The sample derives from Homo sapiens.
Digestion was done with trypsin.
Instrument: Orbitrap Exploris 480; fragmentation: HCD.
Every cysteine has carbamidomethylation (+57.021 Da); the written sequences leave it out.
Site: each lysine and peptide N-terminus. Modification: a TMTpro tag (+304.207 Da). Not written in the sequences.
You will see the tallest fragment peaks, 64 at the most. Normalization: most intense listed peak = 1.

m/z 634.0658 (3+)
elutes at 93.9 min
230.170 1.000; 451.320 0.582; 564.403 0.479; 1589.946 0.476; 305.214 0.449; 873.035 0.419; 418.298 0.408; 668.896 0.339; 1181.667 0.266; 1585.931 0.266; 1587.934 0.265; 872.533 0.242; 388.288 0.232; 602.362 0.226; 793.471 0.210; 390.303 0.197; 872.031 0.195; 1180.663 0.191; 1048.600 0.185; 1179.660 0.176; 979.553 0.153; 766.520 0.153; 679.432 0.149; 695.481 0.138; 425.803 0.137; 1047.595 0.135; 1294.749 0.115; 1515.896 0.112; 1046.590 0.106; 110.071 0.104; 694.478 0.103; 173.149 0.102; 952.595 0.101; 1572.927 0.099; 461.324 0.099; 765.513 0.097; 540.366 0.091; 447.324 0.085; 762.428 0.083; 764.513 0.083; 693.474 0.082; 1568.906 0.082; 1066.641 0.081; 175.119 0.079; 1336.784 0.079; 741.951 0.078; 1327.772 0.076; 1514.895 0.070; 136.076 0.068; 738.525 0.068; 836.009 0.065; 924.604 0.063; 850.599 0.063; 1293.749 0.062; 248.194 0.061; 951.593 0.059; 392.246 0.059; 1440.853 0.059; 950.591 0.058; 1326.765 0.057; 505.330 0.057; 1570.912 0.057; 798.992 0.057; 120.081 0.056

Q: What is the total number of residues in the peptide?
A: Residues: 8.

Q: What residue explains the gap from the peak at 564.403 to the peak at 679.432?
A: Gap of 115.029 observed, consistent with residue mass 115.027 for aspartate (D).

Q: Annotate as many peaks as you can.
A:
451.32 y1
564.40 y2
679.43 y3
793.47 y4
979.55 y5
741.95 y7^2+
418.30 b1
850.60 b2
425.80 b2^2+
461.32 b3^2+
1336.78 b6
668.90 b6^2+
390.30 a1
950.59 precursor^2+
305.21 intact tag

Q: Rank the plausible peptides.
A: LKAWNDIK (99%)

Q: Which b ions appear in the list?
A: b1, b2, b3 and b6.

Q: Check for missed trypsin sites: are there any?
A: Cleavage was missed after K2, for a total of 1.

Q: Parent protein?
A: Large ribosomal subunit protein uL4 (RPL4, P36578), residues 174 to 181.